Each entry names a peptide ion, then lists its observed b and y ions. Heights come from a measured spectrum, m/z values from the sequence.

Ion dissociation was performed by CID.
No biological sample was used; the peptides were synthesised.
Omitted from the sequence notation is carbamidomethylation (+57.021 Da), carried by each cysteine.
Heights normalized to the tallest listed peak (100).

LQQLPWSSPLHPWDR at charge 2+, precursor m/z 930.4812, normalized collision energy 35
290.146 1 y2+
370.208 12 b3+
460.741 1 y7++
476.225 1 y3+
483.293 8 b4+
504.257 1 y8++
547.773 1 y9++
573.278 66 y4+
580.345 1 b5+
640.812 1 y10++
644.346 6 b11++
689.339 12 y11++
710.337 14 y5+
745.881 7 y12++
766.425 5 b6+
809.910 9 y13++
823.421 2 y6+
843.425 1 b14++
853.457 4 b7+
873.939 2 y14++
920.474 26 y7+
940.489 4 b8+
1007.506 18 y8+
1037.542 1 b9+
1094.538 16 y9+
1150.625 5 b10+
1280.617 5 y10+
1287.684 60 b11+
1377.670 100 y11+
1384.737 1 b12+
1490.754 8 y12+
1570.817 1 b13+
1618.812 4 y13+
1685.844 9 b14+

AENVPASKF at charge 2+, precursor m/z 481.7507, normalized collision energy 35
166.086 5 y1+
201.087 8 b2+
275.155 1 y5++
294.181 4 y2+
315.130 15 b3+
381.213 4 y3+
381.711 4 y7++
399.211 2 b8++
414.198 50 b4+
446.232 1 y8++
452.250 2 y4+
511.251 1 b5+
549.303 100 y5+
582.288 2 b6+
648.372 6 y6+
669.320 4 b7+
762.414 20 y7+
797.415 10 b8+
891.457 1 y8+

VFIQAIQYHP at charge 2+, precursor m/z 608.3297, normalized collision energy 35
247.144 45 b2+
253.130 10 y2+
329.171 1 y5++
360.228 20 b3+
416.193 38 y3+
485.261 100 y8++
488.287 21 b4+
544.251 98 y4+
550.798 23 b9++
558.795 8 y9++
559.324 54 b5+
657.336 63 y5+
672.408 64 b6+
728.373 70 y6+
800.466 29 b7+
856.431 68 y7+
963.530 19 b8+
969.515 47 y8+
1100.589 14 b9+
1116.584 2 y9+

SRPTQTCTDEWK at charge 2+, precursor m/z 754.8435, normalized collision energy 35
244.140 7 b2+
333.192 28 y2+
336.177 1 b6++
341.193 1 b3+
416.193 1 b7++
442.241 1 b4+
462.235 14 y3+
466.716 1 b8++
470.197 1 y7++
524.230 2 b9++
534.227 1 y8++
570.299 6 b5+
577.262 5 y4+
588.751 7 b10++
633.277 7 y10++
671.347 8 b6+
678.309 13 y5+
681.791 11 b11++
711.328 18 y11++
831.378 5 b7+
838.340 5 y6+
932.425 3 b8+
939.388 6 y7+
1047.452 76 b9+
1067.446 5 y8+
1168.494 1 y9+
1176.495 100 b10+
1265.547 27 y10+
1362.574 32 b11+

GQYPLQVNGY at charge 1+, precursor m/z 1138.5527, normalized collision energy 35
349.151 1 b3+
353.146 1 y3+
446.203 1 b4+
452.214 1 y4+
559.287 5 b5+
580.273 8 y5+
687.346 16 b6+
693.357 1 y6+
786.414 44 b7+
790.409 100 y7+
900.457 13 b8+
953.473 46 y8+
957.479 12 b9+
1081.531 1 y9+

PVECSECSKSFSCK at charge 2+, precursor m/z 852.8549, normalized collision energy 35
307.143 11 y2+
326.171 15 b3+
394.175 24 y3+
422.205 1 y7++
486.202 14 b4+
502.220 1 y8++
539.221 1 b9++
541.244 19 y4+
573.234 5 b5+
582.737 1 b10++
610.258 14 y10++
628.276 56 y5+
656.271 1 b11++
690.273 28 y11++
699.787 1 b12++
702.276 14 b6+
754.794 100 y12++
756.371 23 y6+
779.802 7 b13++
804.329 33 y13++
843.403 55 y7+
862.307 7 b7+
949.339 11 b8+
1003.434 40 y8+
1077.434 25 b9+
1132.476 20 y9+
1164.466 11 b10+
1219.508 32 y10+
1311.534 19 b11+
1379.539 29 y11+
1398.566 11 b12+
1508.581 14 y12+
1558.597 4 b13+
1607.650 1 y13+

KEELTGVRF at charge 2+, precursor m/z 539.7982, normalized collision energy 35
166.086 1 y1+
258.145 7 b2+
290.166 1 y5++
301.163 1 b5++
322.187 8 y2+
346.708 1 y6++
379.208 1 b7++
387.187 4 b3+
411.229 1 y7++
421.256 3 y3+
457.259 28 b8++
475.751 1 y8++
478.277 27 y4+
500.271 6 b4+
579.325 42 y5+
601.319 5 b5+
658.341 1 b6+
692.409 34 y6+
757.409 5 b7+
821.452 74 y7+
913.510 1 b8+
950.494 100 y8+

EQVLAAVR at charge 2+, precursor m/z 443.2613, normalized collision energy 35
175.119 16 y1+
258.108 5 b2+
265.176 1 y5++
274.187 34 y2+
314.711 5 y6++
345.224 100 y3+
357.177 4 b3+
416.262 80 y4+
470.261 1 b4+
529.346 42 y5+
541.298 1 b5+
612.335 1 b6+
628.414 24 y6+
711.404 1 b7+
756.473 1 y7+

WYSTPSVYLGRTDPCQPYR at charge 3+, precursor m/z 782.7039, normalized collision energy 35
282.150 1 y4++
338.182 1 y2+
350.150 36 b2+
362.166 2 y5++
410.692 5 y6++
435.235 4 y3+
437.182 12 b3+
468.206 3 y7++
518.729 8 y8++
538.230 7 b4+
563.294 6 y4+
596.780 7 y9++
625.291 26 y10++
635.282 9 b5+
681.833 25 y11++
706.354 7 b12++
723.324 8 y5+
763.364 100 y12++
763.867 100 b13++
812.899 8 y13++
820.377 44 y6+
821.383 16 b7+
935.404 8 y7+
955.465 70 y16++
956.438 21 b16++
984.446 1 b8+
1004.965 4 b17++
1036.452 6 y8+
1080.513 52 y18++
1086.496 4 b18++
1097.530 2 b9+
1192.553 4 y9+
1249.574 2 y10+
1310.653 1 b11+
1362.658 1 y11+
1411.700 1 b12+
1526.727 1 b13+
1711.822 1 y14+

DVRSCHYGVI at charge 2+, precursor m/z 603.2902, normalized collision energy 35
215.103 1 b2+
231.170 2 y2+
288.192 1 y3+
371.204 2 b3+
378.166 12 b6++
418.192 1 y7++
451.255 6 y4+
458.236 2 b4+
459.698 26 b7++
488.209 100 b8++
496.243 3 y8++
537.743 92 b9++
545.777 47 y9++
588.314 4 y5+
618.266 4 b5+
748.345 1 y6+
755.325 33 b6+
835.377 2 y7+
918.389 5 b7+
975.410 4 b8+
991.478 1 y8+
1074.479 1 b9+
1090.546 1 y9+